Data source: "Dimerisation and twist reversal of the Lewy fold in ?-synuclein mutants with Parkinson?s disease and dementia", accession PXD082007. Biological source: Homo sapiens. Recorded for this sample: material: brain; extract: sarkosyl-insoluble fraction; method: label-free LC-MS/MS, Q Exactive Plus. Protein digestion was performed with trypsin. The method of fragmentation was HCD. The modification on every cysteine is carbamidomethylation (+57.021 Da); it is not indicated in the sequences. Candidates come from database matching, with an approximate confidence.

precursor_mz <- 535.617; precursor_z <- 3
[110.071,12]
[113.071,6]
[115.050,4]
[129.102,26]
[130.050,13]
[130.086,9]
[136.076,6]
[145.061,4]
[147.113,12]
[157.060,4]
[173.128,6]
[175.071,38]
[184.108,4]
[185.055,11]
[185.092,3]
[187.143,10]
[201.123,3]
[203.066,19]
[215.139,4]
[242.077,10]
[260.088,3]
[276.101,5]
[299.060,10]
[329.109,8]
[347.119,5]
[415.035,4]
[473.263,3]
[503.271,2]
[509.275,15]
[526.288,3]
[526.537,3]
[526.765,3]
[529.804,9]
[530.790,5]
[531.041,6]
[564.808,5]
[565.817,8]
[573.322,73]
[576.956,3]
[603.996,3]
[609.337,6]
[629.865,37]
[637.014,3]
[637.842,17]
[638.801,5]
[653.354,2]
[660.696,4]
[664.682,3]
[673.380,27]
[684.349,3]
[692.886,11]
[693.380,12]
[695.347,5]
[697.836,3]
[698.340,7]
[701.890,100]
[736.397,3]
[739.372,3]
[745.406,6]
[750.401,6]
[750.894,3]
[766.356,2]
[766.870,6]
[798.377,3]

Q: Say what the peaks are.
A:
129.102 y1-H2O
130.086 y1-NH3
145.061 internal SG
147.113 y1
173.128 internal SI-CO
175.071 a2
185.055 b2-H2O
201.123 internal SI
203.066 b2
242.077 b3-H2O
260.088 b3
329.109 b4-H2O
347.119 b4
473.263 y7++
529.804 y8++
564.808 y9-NH3++
573.322 y9++
629.865 y10++
673.380 y11++
692.886 y12-H2O++
693.380 y12-NH3++
701.890 y12++
736.397 y13-H2O++
745.406 y13++

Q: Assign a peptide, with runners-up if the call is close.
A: DSGSISLQETRRQK 99%

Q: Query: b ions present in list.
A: b2, b3 and b4.

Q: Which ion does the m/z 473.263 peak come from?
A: The m/z 473.263 peak is y7++, meaning the last 7 residues (QETRRQK), charge 2+.

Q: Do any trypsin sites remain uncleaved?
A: 2 altogether: after R11 and R12.